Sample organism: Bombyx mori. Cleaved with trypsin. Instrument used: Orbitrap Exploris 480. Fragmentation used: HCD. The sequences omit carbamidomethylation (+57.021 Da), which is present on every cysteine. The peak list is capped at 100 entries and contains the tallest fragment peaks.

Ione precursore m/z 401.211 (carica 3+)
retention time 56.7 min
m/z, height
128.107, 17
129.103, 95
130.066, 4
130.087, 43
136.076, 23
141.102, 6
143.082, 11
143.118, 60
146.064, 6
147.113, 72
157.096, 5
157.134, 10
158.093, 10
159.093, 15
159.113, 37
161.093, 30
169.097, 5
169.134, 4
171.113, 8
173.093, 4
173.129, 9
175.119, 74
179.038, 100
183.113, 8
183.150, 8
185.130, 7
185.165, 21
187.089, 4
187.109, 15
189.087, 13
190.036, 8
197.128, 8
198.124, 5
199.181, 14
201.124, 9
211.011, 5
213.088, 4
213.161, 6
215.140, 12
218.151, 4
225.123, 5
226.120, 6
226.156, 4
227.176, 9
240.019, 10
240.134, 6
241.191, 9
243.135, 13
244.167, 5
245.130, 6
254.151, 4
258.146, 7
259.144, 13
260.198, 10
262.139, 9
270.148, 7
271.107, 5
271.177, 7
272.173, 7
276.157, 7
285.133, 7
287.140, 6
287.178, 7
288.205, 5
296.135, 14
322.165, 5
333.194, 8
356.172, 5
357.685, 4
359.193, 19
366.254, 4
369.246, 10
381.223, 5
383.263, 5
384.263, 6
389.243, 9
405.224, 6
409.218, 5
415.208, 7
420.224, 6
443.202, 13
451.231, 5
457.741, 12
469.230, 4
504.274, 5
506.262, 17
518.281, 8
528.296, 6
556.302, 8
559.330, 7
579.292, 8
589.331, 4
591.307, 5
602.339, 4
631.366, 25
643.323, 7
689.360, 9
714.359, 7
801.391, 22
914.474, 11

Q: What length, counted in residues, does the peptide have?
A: Residue count: 11.

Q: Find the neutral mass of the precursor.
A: 1200.611 Da, where the mass equals 3 times (m/z − 1.00728).

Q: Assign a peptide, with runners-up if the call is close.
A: {"TSVLSAHFPDK": "secure, 99%"}

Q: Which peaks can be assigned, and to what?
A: 129.10 -> y(1)-H2O, 130.09 -> y(1)-NH3, 147.11 -> y(1), 161.09 -> a(2), 189.09 -> b(2), 262.14 -> y(2), 270.15 -> b(3)-H2O, 296.14 -> int(SAH), 322.17 -> y(5) 2+, 356.17 -> int(AHF), 357.69 -> y(6) 2+, 359.19 -> y(3), 409.22 -> int(LSAH), 443.20 -> int(SAHF), 457.74 -> y(8) 2+, 506.26 -> y(4), 643.32 -> y(5), 714.36 -> y(6), 801.39 -> y(7), 914.47 -> y(8)

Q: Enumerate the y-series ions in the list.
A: y1, y2, y3, y4, y5, y6, y7 and y8.